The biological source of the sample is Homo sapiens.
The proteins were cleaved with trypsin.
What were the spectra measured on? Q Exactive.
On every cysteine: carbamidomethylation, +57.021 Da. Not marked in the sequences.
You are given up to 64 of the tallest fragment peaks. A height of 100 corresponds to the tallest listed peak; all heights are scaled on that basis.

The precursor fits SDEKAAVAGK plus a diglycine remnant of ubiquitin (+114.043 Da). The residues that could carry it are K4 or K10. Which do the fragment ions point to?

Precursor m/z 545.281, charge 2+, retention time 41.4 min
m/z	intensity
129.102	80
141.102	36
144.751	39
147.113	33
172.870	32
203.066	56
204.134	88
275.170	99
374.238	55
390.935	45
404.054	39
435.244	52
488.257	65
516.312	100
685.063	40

What is seen for y2 at 204.134, y3 at 275.170 and y6 at 516.312 fits K4 and does not fit K10. The modification sits at K4, so the peptide is SDEK[+114.0429]AAVAGK.

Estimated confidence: near certain, 99%
Annotation: 129.102 [y1-H2O]; 147.113 [y1]; 203.066 [b2]; 204.134 [y2]; 275.170 [y3]; 374.238 [y4]; 435.244 [y8-H2O²⁺]; 516.312 [y6]